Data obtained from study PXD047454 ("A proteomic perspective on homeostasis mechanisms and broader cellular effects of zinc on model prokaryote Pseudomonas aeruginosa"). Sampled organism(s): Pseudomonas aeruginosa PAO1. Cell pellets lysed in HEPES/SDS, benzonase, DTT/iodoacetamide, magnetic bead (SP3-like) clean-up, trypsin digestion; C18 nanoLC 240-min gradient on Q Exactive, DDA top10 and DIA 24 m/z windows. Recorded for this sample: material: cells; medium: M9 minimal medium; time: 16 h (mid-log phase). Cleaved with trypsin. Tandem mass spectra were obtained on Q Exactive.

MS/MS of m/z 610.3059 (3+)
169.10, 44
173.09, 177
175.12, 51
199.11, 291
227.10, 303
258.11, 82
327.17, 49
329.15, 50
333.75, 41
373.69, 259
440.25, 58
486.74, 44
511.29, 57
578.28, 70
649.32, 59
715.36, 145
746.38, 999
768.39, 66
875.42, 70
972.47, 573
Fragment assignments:
| m/z | ion |
|---|---|
| 169.10 | internal-AP |
| 173.09 | b2 |
| 175.12 | y1 |
| 199.11 | internal-PE-CO |
| 227.10 | internal-PE |
| 258.11 | internal-AAD |
| 327.17 | b4-H2O |
| 329.15 | internal-AADA |
| 373.69 | y7++ |
| 440.25 | b5-H2O |
| 486.74 | y9++ |
| 578.28 | y5 |
| 649.32 | y6 |
| 715.36 | b8 |
| 746.38 | y7 |
| 768.39 | b9-H2O |
| 875.42 | y8 |
| 972.47 | y9 |
Suggested sequence: TAATLAADAAPEPANSTTR (confidence 90%)
PTMs: none; Chemical formula: C75H125N23O30; Theoretical neutral mass: 1827.8963 Da; Error: -0.2 ppm; Share of listed intensity explained: 97%; Bond coverage: 8 of 18; Protein's organism: Pseudomonas aeruginosa; Observed mass: 1827.896 Da